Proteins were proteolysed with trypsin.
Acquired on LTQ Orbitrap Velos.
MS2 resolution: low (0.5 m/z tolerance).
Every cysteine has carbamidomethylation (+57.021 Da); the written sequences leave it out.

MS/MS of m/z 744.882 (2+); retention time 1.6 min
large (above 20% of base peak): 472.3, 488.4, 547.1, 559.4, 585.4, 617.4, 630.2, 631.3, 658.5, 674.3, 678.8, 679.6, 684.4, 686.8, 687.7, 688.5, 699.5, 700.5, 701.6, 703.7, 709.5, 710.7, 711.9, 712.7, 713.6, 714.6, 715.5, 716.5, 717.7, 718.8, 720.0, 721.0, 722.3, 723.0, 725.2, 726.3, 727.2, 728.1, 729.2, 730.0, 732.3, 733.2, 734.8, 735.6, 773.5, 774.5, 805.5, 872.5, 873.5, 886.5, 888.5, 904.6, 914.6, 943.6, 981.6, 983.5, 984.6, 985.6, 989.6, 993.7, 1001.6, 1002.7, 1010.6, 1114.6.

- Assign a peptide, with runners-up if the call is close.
  NP[Oxidation]M[Oxidation]ELVDVADLLK
ID confidence: fairly confident, 90%

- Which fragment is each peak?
  488.4 [y4]; 559.4 [y5]; 658.5 [y6]; 773.5 [y7]; 872.5 [y8]; 985.6 [y9]; 1114.6 [y10]; 617.4 [b5]; 716.5 [b6]; 1001.6 [b9]; 983.5 [b9-H2O]; 774.5 [y7 M+1]; 873.5 [y8 M+1]; 1002.7 [b9 M+1]

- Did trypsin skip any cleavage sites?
  No.